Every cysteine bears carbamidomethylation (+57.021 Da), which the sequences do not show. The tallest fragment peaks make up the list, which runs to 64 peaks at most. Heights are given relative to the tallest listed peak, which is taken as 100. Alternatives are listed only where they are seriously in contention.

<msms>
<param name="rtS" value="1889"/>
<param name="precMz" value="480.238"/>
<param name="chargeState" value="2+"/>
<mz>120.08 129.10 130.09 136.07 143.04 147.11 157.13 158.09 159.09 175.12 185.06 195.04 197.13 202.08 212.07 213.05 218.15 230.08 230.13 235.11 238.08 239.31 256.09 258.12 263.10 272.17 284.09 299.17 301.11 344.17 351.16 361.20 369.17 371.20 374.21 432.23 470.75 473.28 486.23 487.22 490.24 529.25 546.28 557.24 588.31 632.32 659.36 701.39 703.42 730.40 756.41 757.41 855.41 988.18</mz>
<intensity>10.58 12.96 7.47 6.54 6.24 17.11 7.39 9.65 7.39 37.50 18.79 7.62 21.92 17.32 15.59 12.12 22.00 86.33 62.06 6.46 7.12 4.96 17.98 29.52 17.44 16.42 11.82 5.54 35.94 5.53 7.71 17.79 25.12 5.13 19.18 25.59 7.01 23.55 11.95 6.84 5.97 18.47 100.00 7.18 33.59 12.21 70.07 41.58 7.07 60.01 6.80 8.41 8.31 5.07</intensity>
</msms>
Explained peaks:
175.12,y1 +R
361.20,y2 +W
432.23,y3 +A
546.28,y4 +N
659.36,y5 +L
730.40,y6 +A
230.08,b2 +DN
301.11,b3 +A
158.09,y1-NH3
344.17,y2-NH3
529.25,y4-NH3
212.07,b2-H2O
213.05,b2-NH3
284.09,b3-NH3
202.08,a2
230.13,internal AW-CO
258.12,internal AW
159.09,immonium W
Best match: DNALNAWR (firm)
Explained intensity: 58%
Backbone bonds with an ion: 6 of 7
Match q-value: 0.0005
Species: Caenorhabditis elegans
Order taken from the database: D1-N2

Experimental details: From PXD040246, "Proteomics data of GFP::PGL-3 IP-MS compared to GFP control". The sample was sourced from Caenorhabditis elegans. Recorded for this sample: material: embryos; treatment: heat stress (26 °C); extract: GFP-Trap immunoprecipitation. Enzyme used for proteolysis: trypsin. Setup: Orbitrap Exploris 480, HCD.